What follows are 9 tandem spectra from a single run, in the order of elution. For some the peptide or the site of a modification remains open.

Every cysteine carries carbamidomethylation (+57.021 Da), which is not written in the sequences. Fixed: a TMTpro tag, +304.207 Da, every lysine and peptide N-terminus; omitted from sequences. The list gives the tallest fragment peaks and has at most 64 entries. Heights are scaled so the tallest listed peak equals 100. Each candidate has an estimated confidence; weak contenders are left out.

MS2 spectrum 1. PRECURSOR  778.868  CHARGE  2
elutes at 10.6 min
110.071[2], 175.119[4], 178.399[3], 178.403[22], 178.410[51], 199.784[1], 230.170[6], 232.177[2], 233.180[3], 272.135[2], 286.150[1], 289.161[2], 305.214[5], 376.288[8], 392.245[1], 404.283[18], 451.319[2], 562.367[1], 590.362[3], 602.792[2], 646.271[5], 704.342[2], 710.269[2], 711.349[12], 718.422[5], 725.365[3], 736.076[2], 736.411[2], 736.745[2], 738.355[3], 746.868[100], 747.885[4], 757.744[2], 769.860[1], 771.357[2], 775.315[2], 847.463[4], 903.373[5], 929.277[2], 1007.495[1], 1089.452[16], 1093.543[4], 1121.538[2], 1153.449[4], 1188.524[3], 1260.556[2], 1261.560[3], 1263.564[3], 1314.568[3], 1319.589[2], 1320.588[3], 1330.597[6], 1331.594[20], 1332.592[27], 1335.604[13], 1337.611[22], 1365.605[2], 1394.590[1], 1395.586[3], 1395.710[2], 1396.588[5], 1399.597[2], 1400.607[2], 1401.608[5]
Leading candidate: VWQECNM(+15.99)NR
Match confidence: fairly confident, 90%
Peak assignments: y1 175.119, y2 289.161, y5 710.269, y8 1153.449, b1 404.283, b2 590.362, b3 718.422, b4 847.463, b5 1007.495, b6 1121.538, y2-NH3 272.135, y5-CH4SO 646.271, y6-CH4SO 775.315, y7-CH4SO 903.373, y8-CH4SO 1089.452, a1 376.288, a2 562.367, a6 1093.543, prec-CH4SO++ 746.868, prec-H2O++ 769.860, whole tag 305.214

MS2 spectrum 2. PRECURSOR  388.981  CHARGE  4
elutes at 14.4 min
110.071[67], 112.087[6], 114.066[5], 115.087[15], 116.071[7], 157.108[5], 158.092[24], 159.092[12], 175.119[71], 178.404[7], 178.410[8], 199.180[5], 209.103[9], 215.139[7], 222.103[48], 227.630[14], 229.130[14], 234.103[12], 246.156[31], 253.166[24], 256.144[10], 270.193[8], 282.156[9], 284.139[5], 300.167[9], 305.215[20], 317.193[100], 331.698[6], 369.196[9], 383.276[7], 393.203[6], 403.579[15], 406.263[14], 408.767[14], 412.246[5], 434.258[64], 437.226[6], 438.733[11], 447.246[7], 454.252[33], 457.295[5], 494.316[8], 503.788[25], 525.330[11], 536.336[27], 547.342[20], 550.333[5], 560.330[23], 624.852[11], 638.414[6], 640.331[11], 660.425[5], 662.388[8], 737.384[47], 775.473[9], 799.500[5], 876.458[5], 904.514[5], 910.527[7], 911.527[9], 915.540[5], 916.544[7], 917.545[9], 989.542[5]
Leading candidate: EILRPWHAAR
Match confidence: confident, 99%
Peak assignments: y1 175.119, y2 246.156, y3 317.193, y4 454.252, y4++ 227.630, y5 640.331, y6 737.384, y6++ 369.196, y7++ 447.246, y8++ 503.788, y9++ 560.330, b1 434.258, b2 547.342, b3 660.425, b4++ 408.767, b5++ 457.295, b6++ 550.333, y1-H2O 157.108, y1-NH3 158.092, y2-NH3 229.130, y3-NH3 300.167, y4-NH3 437.226, y7-NH3 876.458, y7-NH3++ 438.733, y8-NH3 989.542, b4-NH3 799.500, a1 406.263, internal HA 209.103, internal PW-CO 256.144, internal LR 270.193, internal PW 284.139, internal ILR 383.276, immonium H 110.071, immonium R-NH3 112.087, immonium W 159.092, whole tag 305.215

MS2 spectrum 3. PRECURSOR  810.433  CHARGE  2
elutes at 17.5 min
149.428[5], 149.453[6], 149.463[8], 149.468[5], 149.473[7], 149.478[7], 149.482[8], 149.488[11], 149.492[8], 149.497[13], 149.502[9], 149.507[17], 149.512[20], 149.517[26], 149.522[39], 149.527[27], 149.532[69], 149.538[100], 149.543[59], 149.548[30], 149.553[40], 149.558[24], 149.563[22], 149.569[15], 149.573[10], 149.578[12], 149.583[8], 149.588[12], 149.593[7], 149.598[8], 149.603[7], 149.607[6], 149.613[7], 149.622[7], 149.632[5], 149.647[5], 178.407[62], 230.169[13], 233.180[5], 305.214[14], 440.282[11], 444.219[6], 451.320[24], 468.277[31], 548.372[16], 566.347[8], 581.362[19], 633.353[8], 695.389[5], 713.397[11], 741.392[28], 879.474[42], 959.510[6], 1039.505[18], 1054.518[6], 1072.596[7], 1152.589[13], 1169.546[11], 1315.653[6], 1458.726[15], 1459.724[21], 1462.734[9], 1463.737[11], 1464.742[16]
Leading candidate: ASFAPM(+15.99)EDK
Match confidence: fairly confident, 90%
Peak assignments: y1 451.320, y2 566.347, y3 695.389, b7 1054.518, b8 1169.546, whole tag 305.214

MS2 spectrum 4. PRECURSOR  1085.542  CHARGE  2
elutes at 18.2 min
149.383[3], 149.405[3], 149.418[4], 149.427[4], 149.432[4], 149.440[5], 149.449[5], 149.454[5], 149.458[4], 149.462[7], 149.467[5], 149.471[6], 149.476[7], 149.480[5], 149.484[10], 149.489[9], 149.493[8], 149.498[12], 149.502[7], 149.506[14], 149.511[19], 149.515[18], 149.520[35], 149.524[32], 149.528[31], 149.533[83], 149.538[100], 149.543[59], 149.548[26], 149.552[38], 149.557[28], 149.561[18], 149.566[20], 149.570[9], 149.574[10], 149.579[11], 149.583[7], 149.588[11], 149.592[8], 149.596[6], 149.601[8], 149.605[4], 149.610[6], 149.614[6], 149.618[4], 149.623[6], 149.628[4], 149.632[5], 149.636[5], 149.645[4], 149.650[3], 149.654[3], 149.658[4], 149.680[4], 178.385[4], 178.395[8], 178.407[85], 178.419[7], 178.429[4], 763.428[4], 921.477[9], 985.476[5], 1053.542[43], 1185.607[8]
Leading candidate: SNSGLATYSPPM(+15.99)GPVSER
Match confidence: tentative, 60%
Peak assignments: y9 985.476, b5 763.428, b9 1185.607, y9-CH4SO 921.477, prec-CH4SO++ 1053.542

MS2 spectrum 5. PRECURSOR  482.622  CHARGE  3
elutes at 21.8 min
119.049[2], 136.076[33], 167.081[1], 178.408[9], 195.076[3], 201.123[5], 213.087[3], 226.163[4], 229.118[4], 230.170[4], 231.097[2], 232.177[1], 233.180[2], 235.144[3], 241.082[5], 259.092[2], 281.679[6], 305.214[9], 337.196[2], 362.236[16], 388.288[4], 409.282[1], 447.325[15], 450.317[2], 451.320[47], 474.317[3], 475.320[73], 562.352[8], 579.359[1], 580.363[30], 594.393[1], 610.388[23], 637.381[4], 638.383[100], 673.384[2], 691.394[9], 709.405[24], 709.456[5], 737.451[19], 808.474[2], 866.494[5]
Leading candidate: GLYVEEK
Match confidence: confident, 99%
Peak assignments: y1 451.320, y1++ 226.163, y2 580.363, y3 709.405, y4 808.474, b1 362.236, b2 475.320, b3 638.383, b4 737.451, b5 866.494, y2-H2O 562.352, y2-H2O++ 281.679, y3-H2O 691.394, a2 447.325, a3 610.388, a4 709.456, internal VE-CO 201.123, internal VE 229.118, internal EE-CO 231.097, internal EE-H2O 241.082, internal EE 259.092, immonium Y 136.076, whole tag 305.214

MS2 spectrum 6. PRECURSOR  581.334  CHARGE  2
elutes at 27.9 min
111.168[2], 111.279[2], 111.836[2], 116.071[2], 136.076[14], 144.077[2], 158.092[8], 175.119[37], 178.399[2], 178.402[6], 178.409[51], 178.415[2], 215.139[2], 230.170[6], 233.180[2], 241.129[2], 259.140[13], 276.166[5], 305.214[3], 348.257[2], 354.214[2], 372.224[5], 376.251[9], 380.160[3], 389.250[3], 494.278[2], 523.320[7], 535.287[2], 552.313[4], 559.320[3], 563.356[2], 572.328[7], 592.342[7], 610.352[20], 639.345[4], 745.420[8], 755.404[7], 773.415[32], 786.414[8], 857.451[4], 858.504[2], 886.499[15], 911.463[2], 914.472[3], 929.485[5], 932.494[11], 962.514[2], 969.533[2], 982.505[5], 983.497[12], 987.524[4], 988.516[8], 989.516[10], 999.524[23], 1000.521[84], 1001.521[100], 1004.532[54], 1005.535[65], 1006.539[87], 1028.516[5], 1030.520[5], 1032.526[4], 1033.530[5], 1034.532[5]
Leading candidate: AFSYLTR
Match confidence: confident, 99%
Peak assignments: y1 175.119, y2 276.166, y3 389.250, y4 552.313, y5 639.345, y6 786.414, b1 376.251, b2 523.320, b3 610.352, b4 773.415, b5 886.499, y1-NH3 158.092, y2-NH3 259.140, y3-NH3 372.224, y4-NH3 535.287, b3-H2O 592.342, b4-H2O 755.404, b6-H2O 969.533, a1 348.257, a4 745.420, a5 858.504, prec-H2O++ 572.328, immonium Y 136.076, whole tag 305.214

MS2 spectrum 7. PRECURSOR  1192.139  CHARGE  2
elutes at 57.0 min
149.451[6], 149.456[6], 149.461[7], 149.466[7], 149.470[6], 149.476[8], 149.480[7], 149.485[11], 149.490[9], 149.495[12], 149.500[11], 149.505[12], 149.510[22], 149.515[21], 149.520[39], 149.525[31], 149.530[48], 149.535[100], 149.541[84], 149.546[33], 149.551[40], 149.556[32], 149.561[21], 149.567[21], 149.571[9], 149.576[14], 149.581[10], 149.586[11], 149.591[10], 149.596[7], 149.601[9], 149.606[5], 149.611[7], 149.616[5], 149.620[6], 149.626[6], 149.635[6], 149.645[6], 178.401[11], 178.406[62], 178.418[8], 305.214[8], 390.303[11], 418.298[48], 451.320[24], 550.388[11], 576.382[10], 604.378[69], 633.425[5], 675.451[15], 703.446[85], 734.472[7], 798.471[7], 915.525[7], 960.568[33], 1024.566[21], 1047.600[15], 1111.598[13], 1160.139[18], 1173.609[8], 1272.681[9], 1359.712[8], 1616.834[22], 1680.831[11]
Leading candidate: LWVPDEEVSPETM(+15.99)VK
Match confidence: confident, 99%
Peak assignments: y1 451.320, y2 550.388, y4 798.471, y6 1024.566, y7 1111.598, y12 1680.831, b1 418.298, b2 604.378, b3 703.446, b5 915.525, b7 1173.609, b8 1272.681, b9 1359.712, y3-CH4SO 633.425, y4-CH4SO 734.472, y6-CH4SO 960.568, y7-CH4SO 1047.600, y12-CH4SO 1616.834, a1 390.303, a2 576.382, a3 675.451, prec-CH4SO++ 1160.139, whole tag 305.214

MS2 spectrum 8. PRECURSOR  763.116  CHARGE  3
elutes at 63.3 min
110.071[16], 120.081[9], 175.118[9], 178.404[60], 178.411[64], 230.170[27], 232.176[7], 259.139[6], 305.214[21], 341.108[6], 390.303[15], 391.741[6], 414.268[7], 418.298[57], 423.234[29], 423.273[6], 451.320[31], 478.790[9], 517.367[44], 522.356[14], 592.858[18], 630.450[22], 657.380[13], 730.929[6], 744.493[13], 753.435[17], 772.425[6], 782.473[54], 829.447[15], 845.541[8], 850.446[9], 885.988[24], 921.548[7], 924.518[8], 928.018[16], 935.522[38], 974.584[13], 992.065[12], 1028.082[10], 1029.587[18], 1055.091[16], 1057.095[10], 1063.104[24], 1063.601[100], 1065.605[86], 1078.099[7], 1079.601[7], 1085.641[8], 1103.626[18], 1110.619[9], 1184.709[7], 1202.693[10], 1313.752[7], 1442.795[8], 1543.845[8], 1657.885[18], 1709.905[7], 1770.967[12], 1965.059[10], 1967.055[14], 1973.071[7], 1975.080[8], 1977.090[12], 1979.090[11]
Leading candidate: LVINTEEVFRPYAK
Match confidence: confident, 99%
Peak assignments: y1 451.320, y2 522.356, y4 782.473, y4++ 391.741, y6 1085.641, y7 1184.709, y7++ 592.858, y8 1313.752, y8++ 657.380, y9 1442.795, y10 1543.845, y10++ 772.425, y11 1657.885, y11++ 829.447, y12 1770.967, y12++ 885.988, y13++ 935.522, b1 418.298, b2 517.367, b3 630.450, b4 744.493, b5 845.541, b6 974.584, b7 1103.626, b8 1202.693, b10++ 753.435, y5-NH3 921.548, a1 390.303, immonium F 120.081, whole tag 305.214

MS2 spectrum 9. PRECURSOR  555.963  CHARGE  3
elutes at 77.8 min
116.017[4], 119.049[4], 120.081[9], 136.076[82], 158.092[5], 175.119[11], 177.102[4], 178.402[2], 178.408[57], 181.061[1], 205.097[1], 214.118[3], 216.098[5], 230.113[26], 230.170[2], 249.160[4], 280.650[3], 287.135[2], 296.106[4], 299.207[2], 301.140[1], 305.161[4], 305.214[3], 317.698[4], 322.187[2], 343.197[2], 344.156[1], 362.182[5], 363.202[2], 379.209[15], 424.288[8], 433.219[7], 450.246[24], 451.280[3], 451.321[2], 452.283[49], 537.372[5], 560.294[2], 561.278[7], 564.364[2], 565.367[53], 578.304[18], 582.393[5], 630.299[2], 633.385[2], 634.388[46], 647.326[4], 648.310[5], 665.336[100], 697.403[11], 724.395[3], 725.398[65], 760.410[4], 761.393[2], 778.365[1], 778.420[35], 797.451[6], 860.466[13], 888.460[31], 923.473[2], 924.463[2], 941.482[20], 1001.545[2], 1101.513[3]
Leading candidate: FLCYLSQAGFR
Match confidence: confident, 99%
Peak assignments: y1 175.119, y2 322.187, y3 379.209, y4 450.246, y5 578.304, y6 665.336, y7 778.420, y8 941.482, y9 1101.513, b1 452.283, b2 565.367, b3 725.398, b4 888.460, b5 1001.545, y1-NH3 158.092, y2-NH3 305.161, y3-NH3 362.182, y4-NH3 433.219, y5-NH3 561.278, y6-H2O 647.326, y6-NH3 648.310, y7-H2O 760.410, y7-NH3 761.393, y8-H2O 923.473, y8-NH3 924.463, a1 424.288, a2 537.372, a3 697.403, a4 860.466, internal GF-CO 177.102, internal GF 205.097, internal SQ 216.098, internal SQA 287.135, internal SQAG 344.156, immonium F 120.081, immonium Y 136.076, whole tag 305.214

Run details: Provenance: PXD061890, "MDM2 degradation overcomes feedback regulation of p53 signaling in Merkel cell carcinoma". The sample was prepared from Homo sapiens. The peptides result from digestion with trypsin. Fragmentation: HCD; instrument: Orbitrap Fusion Lumos.